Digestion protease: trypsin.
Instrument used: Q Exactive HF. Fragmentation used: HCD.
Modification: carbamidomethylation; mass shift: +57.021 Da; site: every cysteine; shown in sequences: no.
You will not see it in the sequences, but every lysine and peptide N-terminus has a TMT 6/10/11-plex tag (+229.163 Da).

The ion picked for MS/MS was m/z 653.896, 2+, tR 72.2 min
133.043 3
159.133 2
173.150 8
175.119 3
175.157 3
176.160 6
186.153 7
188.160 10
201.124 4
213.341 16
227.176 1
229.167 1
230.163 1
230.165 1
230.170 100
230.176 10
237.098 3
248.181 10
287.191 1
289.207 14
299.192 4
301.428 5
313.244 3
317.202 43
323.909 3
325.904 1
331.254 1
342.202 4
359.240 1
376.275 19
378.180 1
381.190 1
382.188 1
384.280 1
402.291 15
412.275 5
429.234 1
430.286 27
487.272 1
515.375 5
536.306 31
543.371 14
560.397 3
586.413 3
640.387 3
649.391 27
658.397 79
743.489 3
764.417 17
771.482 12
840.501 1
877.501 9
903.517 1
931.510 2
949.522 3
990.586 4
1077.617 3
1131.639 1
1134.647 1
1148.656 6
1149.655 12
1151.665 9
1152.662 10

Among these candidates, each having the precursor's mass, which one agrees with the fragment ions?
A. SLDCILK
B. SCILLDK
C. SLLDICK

C, sequence SLLDICK. b and y ions matched: 6 for A, 5 for B and 12 for C.

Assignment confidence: firm
Ions assigned:
cleaved tag: 230.170
b4: 658.397
b1: 317.202
y2: 536.306
y3: 649.391
b2: 430.286
y1: 376.275
y4: 764.417
a2: 402.291
b3: 543.371
a1: 289.207
b5: 771.482
y5: 877.501
a3: 515.375
b2-18: 412.275
LLD internal: 342.202
y6: 990.586
a5: 743.489
b4-18: 640.387
imm C(cam): 133.043
b6: 931.510
a6: 903.517
LL internal: 227.176